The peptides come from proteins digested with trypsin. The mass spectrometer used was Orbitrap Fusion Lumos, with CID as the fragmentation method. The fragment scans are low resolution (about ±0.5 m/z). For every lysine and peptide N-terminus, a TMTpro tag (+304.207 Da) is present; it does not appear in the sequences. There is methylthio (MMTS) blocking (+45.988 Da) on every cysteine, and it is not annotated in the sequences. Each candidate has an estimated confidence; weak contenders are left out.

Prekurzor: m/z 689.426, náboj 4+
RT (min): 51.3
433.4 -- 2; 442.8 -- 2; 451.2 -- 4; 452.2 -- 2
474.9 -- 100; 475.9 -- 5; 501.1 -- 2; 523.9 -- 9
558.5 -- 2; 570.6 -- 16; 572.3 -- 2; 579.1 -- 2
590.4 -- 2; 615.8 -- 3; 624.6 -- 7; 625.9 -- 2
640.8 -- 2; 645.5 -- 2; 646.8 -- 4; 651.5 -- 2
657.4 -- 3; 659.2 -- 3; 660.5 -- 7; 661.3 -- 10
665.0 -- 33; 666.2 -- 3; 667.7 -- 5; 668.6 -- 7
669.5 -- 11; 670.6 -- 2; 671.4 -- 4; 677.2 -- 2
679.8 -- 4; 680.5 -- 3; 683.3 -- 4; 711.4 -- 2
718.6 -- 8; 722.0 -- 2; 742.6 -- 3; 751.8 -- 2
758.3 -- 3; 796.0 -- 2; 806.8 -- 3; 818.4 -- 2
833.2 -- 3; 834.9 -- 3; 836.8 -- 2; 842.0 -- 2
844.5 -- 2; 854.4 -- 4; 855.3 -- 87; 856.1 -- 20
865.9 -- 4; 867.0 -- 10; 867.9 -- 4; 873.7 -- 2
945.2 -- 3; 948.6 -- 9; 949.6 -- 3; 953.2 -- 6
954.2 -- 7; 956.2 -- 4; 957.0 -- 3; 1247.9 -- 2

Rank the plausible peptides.
QKT[Phospho]PPPVAPKPAVK
Probability: 98%

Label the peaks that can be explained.
b3-H3PO4²⁺ 474.9, y11³⁺ 570.6, precursor-H3PO4⁴⁺ 665.0, b6²⁺ 669.5, y4 718.6, y9²⁺ 758.3, y10²⁺ 806.8, y11²⁺ 855.3, b3-H3PO4 948.6, b3-H3PO4 M+1 949.6

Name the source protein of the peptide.
Synaptopodin-2 (SYNPO2, Q9UMS6), residues 753 to 766.